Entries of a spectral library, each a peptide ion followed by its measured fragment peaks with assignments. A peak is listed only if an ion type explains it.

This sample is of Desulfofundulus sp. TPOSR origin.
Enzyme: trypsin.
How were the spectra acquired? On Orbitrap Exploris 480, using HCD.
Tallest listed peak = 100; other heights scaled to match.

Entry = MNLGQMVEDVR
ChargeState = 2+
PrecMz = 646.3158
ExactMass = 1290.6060
m/z | Abundance | Annotation
----- | ----- | -----
101.072 | 40 | immonium Q
102.056 | 15 | immonium E
104.054 | 44 | immonium M
175.122 | 16 | y1
246.093 | 58 | b2
274.189 | 48 | y2
527.219 | 13 | b5-NH3
617.323 | 23 | y5
748.377 | 24 | y6
876.424 | 25 | y7
933.456 | 100 | y8
1046.534 | 43 | y9
END
Posterior probability: 0.99

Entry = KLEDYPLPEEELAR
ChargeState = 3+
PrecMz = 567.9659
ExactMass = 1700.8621
m/z | Abundance | Annotation
----- | ----- | -----
102.055 | 8 | immonium E
136.076 | 17 | immonium Y
175.121 | 10 | y1
199.109 | 8 | int PE-CO
227.104 | 6 | int PE
356.145 | 4 | int PEE
359.243 | 6 | y3
422.215 | 46 | y7++
488.290 | 7 | y4
617.327 | 22 | y5
631.312 | 5 | b5-H2O
649.322 | 85 | b5
746.371 | 30 | b6
843.426 | 100 | y7
END
Posterior probability: 0.99